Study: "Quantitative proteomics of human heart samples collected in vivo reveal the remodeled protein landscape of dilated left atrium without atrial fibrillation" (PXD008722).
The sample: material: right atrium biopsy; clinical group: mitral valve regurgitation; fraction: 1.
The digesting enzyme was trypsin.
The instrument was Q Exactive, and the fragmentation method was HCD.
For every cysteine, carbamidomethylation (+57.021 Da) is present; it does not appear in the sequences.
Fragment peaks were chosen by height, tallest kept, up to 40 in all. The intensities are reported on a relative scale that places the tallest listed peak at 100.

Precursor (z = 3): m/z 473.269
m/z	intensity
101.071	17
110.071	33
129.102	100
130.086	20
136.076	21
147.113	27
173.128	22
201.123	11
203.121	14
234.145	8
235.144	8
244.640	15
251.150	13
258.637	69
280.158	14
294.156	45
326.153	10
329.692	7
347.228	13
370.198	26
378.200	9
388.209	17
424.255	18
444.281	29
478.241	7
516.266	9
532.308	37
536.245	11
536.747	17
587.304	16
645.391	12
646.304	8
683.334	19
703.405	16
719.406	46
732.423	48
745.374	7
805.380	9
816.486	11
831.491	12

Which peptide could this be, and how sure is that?
HLHQAVSIGQSLK
Certainty: firm, 99%

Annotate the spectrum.
Q immonium (101.071); H immonium (110.071); y1-H2O (129.102); y1-NH3 (130.086); y1 (147.113); int. SI-CO (173.128); int. SI (201.123); b2 (251.150); b4 2+ (258.637); b5 2+ (294.156); y3 (347.228); b3-H2O (370.198); b7-H2O 2+ (378.200); b3 (388.209); b4 (516.266); y5 (532.308); b5 (587.304); y6 (645.391); y7 (732.423); y8 (831.491)

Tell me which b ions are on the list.
b2, b3, b4 and b5.